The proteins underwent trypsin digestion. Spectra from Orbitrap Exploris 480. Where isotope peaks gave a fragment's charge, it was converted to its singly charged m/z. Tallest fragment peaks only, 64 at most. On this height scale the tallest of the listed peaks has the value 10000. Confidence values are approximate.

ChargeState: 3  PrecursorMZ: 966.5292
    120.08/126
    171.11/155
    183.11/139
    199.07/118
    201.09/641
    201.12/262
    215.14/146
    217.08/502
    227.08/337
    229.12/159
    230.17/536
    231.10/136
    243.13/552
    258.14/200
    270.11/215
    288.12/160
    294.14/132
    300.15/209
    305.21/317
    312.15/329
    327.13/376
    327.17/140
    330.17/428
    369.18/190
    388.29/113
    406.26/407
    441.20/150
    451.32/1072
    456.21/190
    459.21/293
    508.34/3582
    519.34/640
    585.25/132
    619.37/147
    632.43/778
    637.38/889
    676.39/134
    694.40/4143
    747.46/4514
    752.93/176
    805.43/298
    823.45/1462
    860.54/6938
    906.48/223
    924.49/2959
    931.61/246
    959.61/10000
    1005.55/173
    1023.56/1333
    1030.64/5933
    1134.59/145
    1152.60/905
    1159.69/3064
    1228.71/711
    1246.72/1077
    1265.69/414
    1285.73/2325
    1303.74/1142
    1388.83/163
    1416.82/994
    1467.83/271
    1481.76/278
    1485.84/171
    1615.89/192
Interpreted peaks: 171.11: int(VA) | 183.11: int(IS-H2O) | 199.07: int(ES-H2O) | 201.09: int(AE) | 201.12: int(IS) | 215.14: int(EL-CO) | 217.08: int(ES) | 229.12: int(ID) | 231.10: int(TE) | 243.13: int(EL) | 258.14: int(SGI) | 270.11: int(AES-H2O) | 288.12: int(AES) | 300.15: int(VAE) | 305.21: intact tag | 312.15: int(ISE-H2O) | 330.17: int(ISE) | 406.26: b1 | 451.32: y1 | 459.21: int(SELE) | 508.34: y2 | 519.34: b2 | 619.37: y3-H2O | 632.43: b3 | 637.38: y3 | 676.39: y4-H2O | 694.40: y4 | 747.46: b4 | 805.43: y5-H2O | 823.45: y5 | 860.54: b5 | 906.48: y6-H2O | 924.49: y6 | 931.61: a6 | 959.61: b6 | 1005.55: y7-H2O | 1023.56: y7 | 1030.64: b7 | 1134.59: y8-H2O | 1152.60: y8 | 1159.69: b8 | 1228.71: b9-H2O | 1246.72: b9 | 1265.69: y9 | 1285.73: b10-H2O | 1303.74: b10 | 1388.83: a11 | 1416.82: b11 | 1481.76: y11 | 1485.84: b12-H2O
Assignment: [TMTpro]-TLIDLVAESGISELEVTEGEGK[TMTpro]
P(correct): 0.99
Also possible: none found
Modified residues: a TMTpro tag on the N-terminus and a TMTpro tag on K22
Chemical formula: C114[13C]14H215N25[15N]4O45
Intensity explained: 95%
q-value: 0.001
Order not fixed by the main ion series: S12-E13